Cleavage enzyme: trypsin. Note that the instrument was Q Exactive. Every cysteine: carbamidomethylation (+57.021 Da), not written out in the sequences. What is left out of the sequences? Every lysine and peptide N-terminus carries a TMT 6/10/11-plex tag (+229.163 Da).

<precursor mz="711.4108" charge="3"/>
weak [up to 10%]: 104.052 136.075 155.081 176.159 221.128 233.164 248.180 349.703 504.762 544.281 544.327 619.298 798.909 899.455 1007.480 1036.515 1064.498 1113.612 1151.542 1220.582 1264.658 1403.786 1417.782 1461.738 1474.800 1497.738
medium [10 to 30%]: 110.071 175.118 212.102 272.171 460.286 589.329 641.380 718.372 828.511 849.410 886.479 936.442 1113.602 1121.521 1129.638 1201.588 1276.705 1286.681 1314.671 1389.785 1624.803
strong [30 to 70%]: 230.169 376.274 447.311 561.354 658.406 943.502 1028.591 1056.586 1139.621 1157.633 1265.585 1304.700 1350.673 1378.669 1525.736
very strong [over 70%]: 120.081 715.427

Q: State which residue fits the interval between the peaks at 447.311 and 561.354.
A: The two peaks differ by 114.043; this matches asparagine (N), residue mass 114.043.

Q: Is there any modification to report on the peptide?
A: No reportable modification.

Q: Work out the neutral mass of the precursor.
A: Subtract 1.00728 from the m/z and multiply the result by 3: 2131.211 Da.

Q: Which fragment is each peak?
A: 376.274 (y1), 447.311 (y2), 561.354 (y3), 658.406 (y4), 715.427 (y5), 828.511 (y6), 886.479 (b5), 943.502 (b6), 1056.586 (b7), 1157.633 (b8), 1304.700 (b9), 1417.782 (b10), 1474.800 (b11), 544.327 (y3-NH3), 641.380 (y4-NH3), 349.703 (y5-NH3 2+), 1139.621 (b8-H2O), 1286.681 (b9-H2O), 1028.591 (a7), 1129.638 (a8), 1276.705 (a9), 1389.785 (a10), 155.081 (int. GP), 212.102 (int. PN), 120.081 (F immonium), 230.169 (whole tag)

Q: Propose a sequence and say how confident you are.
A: RLEEEGITFIGPNAK [high, 99%]